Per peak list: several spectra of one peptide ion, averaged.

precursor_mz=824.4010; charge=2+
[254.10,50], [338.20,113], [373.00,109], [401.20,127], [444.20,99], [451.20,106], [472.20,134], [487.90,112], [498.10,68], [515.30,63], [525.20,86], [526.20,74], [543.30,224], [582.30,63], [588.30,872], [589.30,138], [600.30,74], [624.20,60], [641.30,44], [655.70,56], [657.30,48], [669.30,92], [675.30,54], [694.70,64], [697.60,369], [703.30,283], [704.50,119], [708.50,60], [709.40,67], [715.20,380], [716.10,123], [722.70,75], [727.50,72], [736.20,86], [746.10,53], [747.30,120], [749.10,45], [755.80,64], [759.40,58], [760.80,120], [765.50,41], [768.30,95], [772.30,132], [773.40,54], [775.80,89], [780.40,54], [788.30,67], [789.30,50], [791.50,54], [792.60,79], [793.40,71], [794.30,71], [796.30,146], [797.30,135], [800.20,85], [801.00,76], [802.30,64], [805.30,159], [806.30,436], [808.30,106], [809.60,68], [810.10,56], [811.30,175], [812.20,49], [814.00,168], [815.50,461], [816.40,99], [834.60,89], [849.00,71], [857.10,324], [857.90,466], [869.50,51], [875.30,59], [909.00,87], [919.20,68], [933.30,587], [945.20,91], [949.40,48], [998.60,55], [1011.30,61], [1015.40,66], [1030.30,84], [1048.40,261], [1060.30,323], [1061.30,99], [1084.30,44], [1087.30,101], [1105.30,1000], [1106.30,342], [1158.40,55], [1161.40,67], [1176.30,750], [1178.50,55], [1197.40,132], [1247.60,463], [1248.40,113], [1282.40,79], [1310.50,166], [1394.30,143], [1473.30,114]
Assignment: PGVFAAGDVMDHIYR, 99%
Mods: none | Molecular formula: C74H110N20O21S | Calculated mass: 1646.7875 Da | Matched intensity: 61% | Protein: Thioredoxin reductase (trxB, P0A9P4) | Taxon: Escherichia coli | Order not fixed by the main ion series: V9-M10, Y14-R15
Peak annotations:
- 254.10: b3
- 338.20: y2
- 373.00: a4
- 401.20: b4
- 444.20: a5
- 451.20: y3
- 472.20: b5
- 515.30: a6
- 525.20: b6-H2O
- 543.30: b6
- 582.30: b7-H2O
- 588.30: y4
- 589.30: y4 M+1
- 600.30: b7
- 624.20: y11²⁺
- 697.60: y12²⁺
- 703.30: y5
- 715.20: b8
- 716.10: b8 M+1
- 747.30: y13²⁺
- 775.80: y14²⁺
- 796.30: b9-H2O
- 815.50: precursor-H2O²⁺
- 933.30: y7
- 945.20: b10
- 1030.30: y8-H2O
- 1048.40: y8
- 1060.30: b11
- 1061.30: b11 M+1
- 1087.30: y9-H2O
- 1105.30: y9
- 1106.30: y9 M+1
- 1158.40: y10-H2O
- 1176.30: y10
- 1197.40: b12
- 1247.60: y11
- 1248.40: y11 M+1
- 1310.50: b13
- 1394.30: y12

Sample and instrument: Sample species: Escherichia coli. The spectra were recorded with CID fragmentation. MS2 resolution: low (0.5 m/z tolerance).